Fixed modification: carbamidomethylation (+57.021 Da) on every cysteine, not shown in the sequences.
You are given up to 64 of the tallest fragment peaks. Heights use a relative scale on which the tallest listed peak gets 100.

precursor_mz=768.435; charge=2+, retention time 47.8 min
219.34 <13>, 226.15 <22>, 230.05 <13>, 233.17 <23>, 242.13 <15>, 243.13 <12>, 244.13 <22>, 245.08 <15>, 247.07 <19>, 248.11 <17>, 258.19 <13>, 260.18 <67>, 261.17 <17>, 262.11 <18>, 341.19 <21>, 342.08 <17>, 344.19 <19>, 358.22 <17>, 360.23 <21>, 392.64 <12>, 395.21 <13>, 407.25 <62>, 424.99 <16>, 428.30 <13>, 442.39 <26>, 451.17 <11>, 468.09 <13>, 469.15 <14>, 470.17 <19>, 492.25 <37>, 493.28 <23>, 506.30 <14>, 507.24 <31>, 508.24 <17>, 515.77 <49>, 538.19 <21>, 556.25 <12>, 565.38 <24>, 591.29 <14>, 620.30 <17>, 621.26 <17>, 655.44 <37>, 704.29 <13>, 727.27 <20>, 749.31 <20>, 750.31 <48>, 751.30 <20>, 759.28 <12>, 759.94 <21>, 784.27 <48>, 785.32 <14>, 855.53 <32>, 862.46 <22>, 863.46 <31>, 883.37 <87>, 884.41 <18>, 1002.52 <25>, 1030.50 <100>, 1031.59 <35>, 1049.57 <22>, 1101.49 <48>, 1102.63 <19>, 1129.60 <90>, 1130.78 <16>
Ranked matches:
1. RIAEQEGVFVFLK, 0.99
Modifications: none
Monoisotopic mass: 1534.8508 Da
Matched intensity: 46%
Bonds covered: 8 of 12
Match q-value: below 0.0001
From protein: Monothiol bacilliredoxin BrxC (brxC, P39914)
Location: 14-26
Organism: Bacillus subtilis
Precursor neutral mass: 1534.855 Da
Fragment matches: 242.13 is a2+ or y2-H2O+ | 260.18 is y2+ | 341.19 is b3+ | 407.25 is y3+ | 442.39 is b8++ or a4+ | 470.17 is b4+ | 506.30 is y4+ | 515.77 is b9++ | 727.27 is b6+ | 759.28 is prec-H2O++ | 784.27 is b7+ | 785.32 is b7+ isotope | 883.37 is b8+ | 884.41 is b8+ isotope | 1002.52 is a9+ | 1030.50 is b9+ | 1031.59 is b9+ isotope | 1049.57 is y9-NH3+ | 1129.60 is b10+ | 1130.78 is b10+ isotope

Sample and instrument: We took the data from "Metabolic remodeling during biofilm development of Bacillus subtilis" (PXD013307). organism=Bacillus subtilis subsp. subtilis NCIB 3610 = ATCC 6051 = DSM 10. The sample: strain: NCIB 3610; material: pellicle biofilm cells; time: 28 h. The digestion used trypsin. The data were collected using HCD fragmentation. Fragments were measured at unit resolution, so match them within 0.5 m/z.